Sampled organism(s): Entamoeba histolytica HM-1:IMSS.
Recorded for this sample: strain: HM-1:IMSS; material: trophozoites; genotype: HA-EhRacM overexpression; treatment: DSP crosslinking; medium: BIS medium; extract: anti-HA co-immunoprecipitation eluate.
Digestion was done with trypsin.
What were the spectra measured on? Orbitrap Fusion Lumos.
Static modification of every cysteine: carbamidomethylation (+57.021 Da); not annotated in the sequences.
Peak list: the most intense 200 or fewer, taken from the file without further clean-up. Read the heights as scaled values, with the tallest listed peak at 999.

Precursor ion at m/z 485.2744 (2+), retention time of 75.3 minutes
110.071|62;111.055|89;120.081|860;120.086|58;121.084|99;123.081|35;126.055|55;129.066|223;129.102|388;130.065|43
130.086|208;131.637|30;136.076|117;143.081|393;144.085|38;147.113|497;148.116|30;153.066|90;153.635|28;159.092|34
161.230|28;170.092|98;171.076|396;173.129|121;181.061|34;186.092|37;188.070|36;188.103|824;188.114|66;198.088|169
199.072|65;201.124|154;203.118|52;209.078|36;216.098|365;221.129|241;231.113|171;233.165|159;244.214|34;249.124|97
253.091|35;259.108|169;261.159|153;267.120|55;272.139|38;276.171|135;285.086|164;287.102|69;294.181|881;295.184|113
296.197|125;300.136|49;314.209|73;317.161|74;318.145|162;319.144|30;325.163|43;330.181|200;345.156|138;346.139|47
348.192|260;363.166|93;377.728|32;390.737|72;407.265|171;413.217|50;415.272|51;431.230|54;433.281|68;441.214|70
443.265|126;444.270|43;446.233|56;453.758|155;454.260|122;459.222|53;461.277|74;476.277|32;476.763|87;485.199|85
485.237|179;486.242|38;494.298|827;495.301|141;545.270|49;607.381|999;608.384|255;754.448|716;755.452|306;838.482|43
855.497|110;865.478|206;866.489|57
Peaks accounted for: [(147.113, "y1+ +K"), (294.181, "y2+ +F"), (407.265, "y3+ +I"), (494.298, "y4+ +S"), (607.381, "y5+ +L"), (754.448, "y6+ +F"), (377.728, "y6++"), (855.497, "y7+ +T"), (216.098, "b2+ +NT"), (363.166, "b3+ +F"), (129.102, "y1-H2O+"), (130.086, "y1-NH3+"), (276.171, "y2-H2O+"), (198.088, "b2-H2O+"), (199.072, "b2-NH3+"), (345.156, "b3-H2O+"), (346.139, "b3-NH3+"), (459.222, "b4-NH3+"), (545.270, "b5-H2O+"), (188.103, "a2+"), (476.763, "precursor-NH3++"), (173.129, "int. LS-CO"), (201.124, "int. LS"), (221.129, "int. TF-CO"), (231.113, "int. TF-H2O"), (233.165, "int. FL-CO"), (249.124, "int. TF"), (261.159, "int. FL"), (296.197, "int. LSI-H2O"), (314.209, "int. LSI"), (330.181, "int. FLS-H2O"), (348.192, "int. FLS"), (461.277, "int. FLSI"), (120.081, "immonium F"), (121.084, "immonium F isotope"), (148.116, "y1+ isotope"), (295.184, "y2+ isotope"), (495.301, "y4+ isotope"), (608.384, "y5+ isotope"), (755.452, "y6+ isotope")]
Assignment: NTFLSIFK, almost certain
Mods: none | Elemental formula: C47H72N10O12 | Calculated monoisotopic mass: 968.5331 Da | Precursor mass error: +1.2 ppm | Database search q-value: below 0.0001 | Species: Entamoeba histolytica